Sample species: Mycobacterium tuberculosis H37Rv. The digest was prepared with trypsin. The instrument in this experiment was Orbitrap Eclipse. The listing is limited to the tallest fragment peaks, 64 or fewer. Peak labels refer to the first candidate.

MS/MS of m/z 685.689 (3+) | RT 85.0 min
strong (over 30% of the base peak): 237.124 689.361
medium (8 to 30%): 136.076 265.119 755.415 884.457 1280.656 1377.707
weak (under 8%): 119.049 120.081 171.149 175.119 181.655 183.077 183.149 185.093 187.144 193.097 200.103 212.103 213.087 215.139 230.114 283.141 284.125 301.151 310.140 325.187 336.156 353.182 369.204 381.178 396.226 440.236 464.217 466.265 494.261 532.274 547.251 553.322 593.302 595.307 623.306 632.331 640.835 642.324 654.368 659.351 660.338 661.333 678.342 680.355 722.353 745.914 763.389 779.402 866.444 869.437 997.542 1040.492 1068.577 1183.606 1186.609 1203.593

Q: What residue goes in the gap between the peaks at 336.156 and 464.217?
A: Observed 128.061, residue mass 128.059, matched to glutamine (Q).

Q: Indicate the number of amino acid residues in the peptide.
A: Its length is 19 residues.

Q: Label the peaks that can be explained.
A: y13 2+ at 689.361, a2 at 237.124, y8 at 884.457, b2 at 265.119, y7 at 755.415, y12 at 1280.656, y13 at 1377.707, imm Y at 136.076, y4 at 440.236, y12 2+ at 640.835, y1 at 175.119, internal AQT-H2O at 283.141, internal PPDA at 381.178, y13-H2O 2+ at 680.355, y5 at 553.322, internal PPD at 310.140, y3 at 369.204, y10 at 1068.577, y6 at 654.368, y11 at 1183.606, internal PDA at 284.125, y9 at 997.542, internal AQT at 301.151, internal AQ at 200.103, internal PPDAI at 494.261, b3 at 336.156, b6 at 678.342, internal PD at 213.087, internal PPDAIE at 623.306, b6-H2O at 660.338, internal TL-CO at 187.144, internal QT-H2O at 212.103, b5-H2O at 547.251, b4 at 464.217, internal QT at 230.114, b10-H2O at 1040.492, internal TL at 215.139, y8-H2O at 866.444, internal PD-CO at 185.093

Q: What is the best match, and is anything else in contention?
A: TYAQTLPPDAIETTIAGHR (99%)

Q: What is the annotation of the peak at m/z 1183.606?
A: m/z 1183.606 is y11: the last 11 residues (DAIETTIAGHR), charge 1+.

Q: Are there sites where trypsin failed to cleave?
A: No, none.

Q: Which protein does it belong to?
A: Probable membrane protein (Rv2799, I6XFB7), residues 126 to 144.